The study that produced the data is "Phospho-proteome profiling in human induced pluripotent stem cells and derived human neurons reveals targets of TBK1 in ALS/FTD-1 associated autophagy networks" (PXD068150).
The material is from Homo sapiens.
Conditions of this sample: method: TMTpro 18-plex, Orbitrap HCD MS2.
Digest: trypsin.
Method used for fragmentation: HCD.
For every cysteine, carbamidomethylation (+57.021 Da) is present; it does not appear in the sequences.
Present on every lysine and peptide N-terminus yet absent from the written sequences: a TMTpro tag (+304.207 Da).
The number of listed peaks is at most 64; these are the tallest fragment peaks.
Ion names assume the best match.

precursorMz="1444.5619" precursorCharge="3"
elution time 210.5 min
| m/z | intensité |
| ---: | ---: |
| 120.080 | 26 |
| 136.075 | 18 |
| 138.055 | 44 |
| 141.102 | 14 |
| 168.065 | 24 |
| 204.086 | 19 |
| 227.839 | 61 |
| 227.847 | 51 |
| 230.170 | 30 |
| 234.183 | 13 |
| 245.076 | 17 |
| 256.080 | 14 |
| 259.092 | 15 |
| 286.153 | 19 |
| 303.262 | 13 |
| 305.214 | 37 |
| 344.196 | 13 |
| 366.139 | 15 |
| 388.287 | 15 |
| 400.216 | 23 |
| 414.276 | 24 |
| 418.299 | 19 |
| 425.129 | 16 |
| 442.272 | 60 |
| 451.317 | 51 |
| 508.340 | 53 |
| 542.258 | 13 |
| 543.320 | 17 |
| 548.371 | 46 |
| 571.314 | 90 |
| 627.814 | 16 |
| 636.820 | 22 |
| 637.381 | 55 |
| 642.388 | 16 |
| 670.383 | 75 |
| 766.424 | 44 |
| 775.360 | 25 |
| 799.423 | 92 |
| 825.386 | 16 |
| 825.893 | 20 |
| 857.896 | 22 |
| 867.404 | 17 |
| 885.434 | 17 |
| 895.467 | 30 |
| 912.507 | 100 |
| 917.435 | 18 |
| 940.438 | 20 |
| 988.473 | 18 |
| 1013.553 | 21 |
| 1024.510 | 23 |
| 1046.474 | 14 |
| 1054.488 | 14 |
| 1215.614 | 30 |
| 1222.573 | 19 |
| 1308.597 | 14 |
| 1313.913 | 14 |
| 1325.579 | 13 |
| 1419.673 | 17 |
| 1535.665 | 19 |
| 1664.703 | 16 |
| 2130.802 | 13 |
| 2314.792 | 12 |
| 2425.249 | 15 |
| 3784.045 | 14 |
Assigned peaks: 451.317: y1 +K | 508.340: y2 +G | 637.381: y3 +E | 766.424: y4 +E | 895.467: y5 +E | 1024.510: y6 +E | 442.272: b1 +H | 571.314: b2 +E | 670.383: b3 +V | 799.423: b4 +E | 400.216: b4(2+) | 912.507: b5 +I | 1013.553: b6 +T | 1215.614: b8 +SD | 636.820: b9(2+) +G | 1419.673: b10 +M[Oxidation] | 825.386: b12(2+) +ET | 1222.573: y8-H3PO4 | 627.814: b9-H2O(2+) | 940.438: b14-H3PO4(2+) | 1054.488: b16-H3PO4(2+) | 414.276: a1 | 543.320: a2 | 642.388: a3 | 245.076: int ED | 259.092: int EE | 120.080: imm. F | 305.214: intact tag | 825.893: b12(2+)+i
Candidate peptides: {"HEVEITSDGM[Oxidation]ETT[Phospho]FIDS[Phospho]VEDS[Phospho]ES[Phospho]EEEEEGK": "85%", "HEVEITSDGM[Oxidation]ET[Phospho]TFIDS[Phospho]VEDS[Phospho]ES[Phospho]EEEEEGK": "10%"}
The site of the modification is ambiguous.
Modifications: oxidation on M10, phosphorylation on T13, phosphorylation on S17, phosphorylation on S21 and phosphorylation on S23 | Explained intensity: 59% | Backbone bonds with an ion: 16 of 29 | From protein: LINE-1 type transposase domain-containing protein 1 (L1TD1, Q5T7N2) | Protein positions: 456-485 | Observed mass: 4330.664 Da